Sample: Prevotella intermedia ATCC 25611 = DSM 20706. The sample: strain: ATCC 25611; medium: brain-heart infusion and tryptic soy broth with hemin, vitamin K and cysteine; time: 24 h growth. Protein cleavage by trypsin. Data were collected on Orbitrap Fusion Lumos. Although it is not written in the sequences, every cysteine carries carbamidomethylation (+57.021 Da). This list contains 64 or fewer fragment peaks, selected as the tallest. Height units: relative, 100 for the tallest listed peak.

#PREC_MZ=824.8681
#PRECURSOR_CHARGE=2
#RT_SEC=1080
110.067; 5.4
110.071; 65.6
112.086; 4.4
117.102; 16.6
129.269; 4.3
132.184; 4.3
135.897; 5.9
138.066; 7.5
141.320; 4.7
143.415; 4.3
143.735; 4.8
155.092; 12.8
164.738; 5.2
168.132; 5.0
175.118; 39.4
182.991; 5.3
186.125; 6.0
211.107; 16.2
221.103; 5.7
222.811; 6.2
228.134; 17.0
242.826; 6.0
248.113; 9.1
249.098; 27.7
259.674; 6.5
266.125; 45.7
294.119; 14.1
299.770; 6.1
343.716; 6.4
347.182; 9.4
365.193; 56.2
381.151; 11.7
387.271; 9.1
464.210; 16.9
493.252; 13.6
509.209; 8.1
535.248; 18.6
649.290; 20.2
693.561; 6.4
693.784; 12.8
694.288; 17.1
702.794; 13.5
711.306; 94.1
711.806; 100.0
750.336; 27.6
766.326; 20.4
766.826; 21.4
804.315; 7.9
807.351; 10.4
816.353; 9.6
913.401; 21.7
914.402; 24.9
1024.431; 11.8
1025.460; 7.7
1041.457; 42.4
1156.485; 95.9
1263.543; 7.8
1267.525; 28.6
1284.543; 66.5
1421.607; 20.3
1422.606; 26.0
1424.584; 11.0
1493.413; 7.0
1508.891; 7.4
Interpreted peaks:
y12^2 iso1: 711.806
y10: 1156.485
y12^2: 711.306
y11: 1284.543
imm. H: 110.071
b3: 365.193
int(QH): 266.125
y9: 1041.457
y1: 175.118
y11-17: 1267.525
y7: 750.336
y12 iso1: 1422.606
y8 iso1: 914.402
y8: 913.401
y13-17^2: 766.826
y13-18^2: 766.326
y12: 1421.607
y6: 649.290
y5: 535.248
b2: 228.134
y4: 464.210
b2-17: 211.107
b4: 493.252
y12-17^2: 702.794
y9-17: 1024.431
int(HQD): 381.151
precursor-17^2: 816.353
b3-18: 347.182
int(QHQD): 509.209
imm. R-17: 112.086
Sequence: VQHQDQYTNASSDR 99%
PTMs: none; Monoisotopic mass: 1647.7237 Da; Share of listed intensity explained: 77%; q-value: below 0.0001; Protein's organism: Prevotella intermedia; Observed mass: 1647.722 Da; Stretches of unproven order: V1-Q2, S11-D13